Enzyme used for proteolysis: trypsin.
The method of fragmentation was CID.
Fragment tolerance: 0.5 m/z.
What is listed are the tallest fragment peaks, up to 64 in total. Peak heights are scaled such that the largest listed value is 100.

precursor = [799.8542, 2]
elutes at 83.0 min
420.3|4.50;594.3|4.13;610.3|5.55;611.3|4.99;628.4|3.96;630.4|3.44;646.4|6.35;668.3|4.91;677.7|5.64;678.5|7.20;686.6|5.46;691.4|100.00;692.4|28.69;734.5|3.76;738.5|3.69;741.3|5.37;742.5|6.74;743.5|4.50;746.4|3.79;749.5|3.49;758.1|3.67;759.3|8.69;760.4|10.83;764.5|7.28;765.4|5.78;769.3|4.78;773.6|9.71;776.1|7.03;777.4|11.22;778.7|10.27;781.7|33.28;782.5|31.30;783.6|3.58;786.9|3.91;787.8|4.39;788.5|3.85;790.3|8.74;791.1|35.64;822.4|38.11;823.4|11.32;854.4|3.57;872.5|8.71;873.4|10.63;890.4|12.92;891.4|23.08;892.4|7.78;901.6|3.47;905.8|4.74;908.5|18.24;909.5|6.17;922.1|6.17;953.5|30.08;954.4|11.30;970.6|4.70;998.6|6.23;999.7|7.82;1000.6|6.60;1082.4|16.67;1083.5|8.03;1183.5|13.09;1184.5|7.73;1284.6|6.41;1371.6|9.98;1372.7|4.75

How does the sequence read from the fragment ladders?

The neutral mass of the precursor (m/z 799.8542, 2+) is 1597.694 Da.

y ladder from the C-terminus, baseline water + proton = 19.018:
y? 420.3: +401.3 = an unread stretch
y? 594.3: +174.0 = tentatively S + S
y? 691.4: +97.1 = P
y? 822.4: +131.0 = M
y? 953.5: +131.1 = M
y? 1082.4: +128.9 = E
y? 1183.5: +101.1 = T
y? 1284.6: +101.1 = T
y? 1371.6: +87.0 = S
What is left from the last y ion to MH+: 227.1 = possibly A + R, or K/Q + V, or L/I + N (order not shown)

Here is the b series, read from the N-terminus and starting from a proton (1.007):
b? 646.4: +645.4 = an unread stretch
b? 777.4: +131.0 = M
b? 908.5: +131.1 = M

These steps get as far as <227.1>STTEMMP<174.0><401.3>, leaving the gaps open.

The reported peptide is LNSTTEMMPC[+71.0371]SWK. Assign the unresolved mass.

- LN: calculated 227.127, observed 227.1
- C[+71.0371]: calculated 174.046, observed 174.0
- SWK: calculated 401.206, observed 401.3
Its calculated mass is 1597.694 Da, and the precursor gives 1597.694.

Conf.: 0.90
Fragment matches: 691.4 is y5, 822.4 is y6, 791.1 is precursor-H2O++, 953.5 is y7, 692.4 is y5 isotope, 891.4 is b8-NH3, 908.5 is b8, 1082.4 is y8, 1183.5 is y9, 890.4 is b8-H2O, 823.4 is y6 isotope, 954.4 is y7 isotope, 777.4 is b7, 760.4 is b7-NH3, 1371.6 is y11, 759.3 is b7-H2O, 1083.5 is y8 isotope, 892.4 is b8-NH3 isotope, 1184.5 is y9 isotope, 1284.6 is y10, 646.4 is b6, 909.5 is b8 isotope, 1372.7 is y11 isotope, 420.3 is y3, 594.3 is y4, 628.4 is b6-H2O